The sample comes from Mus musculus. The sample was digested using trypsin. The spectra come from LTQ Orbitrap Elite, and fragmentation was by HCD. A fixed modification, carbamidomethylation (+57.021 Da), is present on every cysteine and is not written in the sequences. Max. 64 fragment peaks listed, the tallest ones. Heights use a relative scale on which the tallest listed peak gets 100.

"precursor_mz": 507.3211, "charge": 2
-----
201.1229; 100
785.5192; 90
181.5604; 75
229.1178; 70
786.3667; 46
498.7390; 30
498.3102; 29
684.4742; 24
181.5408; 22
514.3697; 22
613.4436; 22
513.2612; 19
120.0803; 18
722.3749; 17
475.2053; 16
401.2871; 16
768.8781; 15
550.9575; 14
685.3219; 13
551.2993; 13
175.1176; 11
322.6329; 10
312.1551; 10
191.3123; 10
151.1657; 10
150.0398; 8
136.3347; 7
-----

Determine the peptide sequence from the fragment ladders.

For the precursor at m/z 507.3211 in charge state 2+, the neutral mass is 1012.628 Da.

y-ion ladder, read starting at the C-terminus, from H2O plus a proton (19.018):
y1 175.1176: +156.0998 = R
y3 401.2871: +226.1695 = possibly L/I + L/I
y4 514.3697: +113.0826 = L/I
y5 613.4436: +99.0739 = V
y6 684.4742: +71.0306 = A
y7 785.5192: +101.0450 = T
The last y ion falls 228.12 short of MH+, which corresponds to possibly D + L/I, or E + V

Together the steps give <gap 228.12>TAVL<gap 226.1695>R, with each open stretch written as its mass. L is written for L/I.

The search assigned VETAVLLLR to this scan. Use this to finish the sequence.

228.12 = VE (calculated 228.111)
226.1695 = LL (calculated 226.168)
Calculated mass 1012.628 Da; observed 1012.628 Da.

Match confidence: 99%
Peak identities:
m/z 175.1176: y1
m/z 401.2871: y3
m/z 514.3697: y4
m/z 613.4436: y5
m/z 684.4742: y6
m/z 785.5192: y7
m/z 229.1178: b2
m/z 312.1551: b3-H2O
m/z 201.1229: a2
m/z 498.3102: p-H2O 2+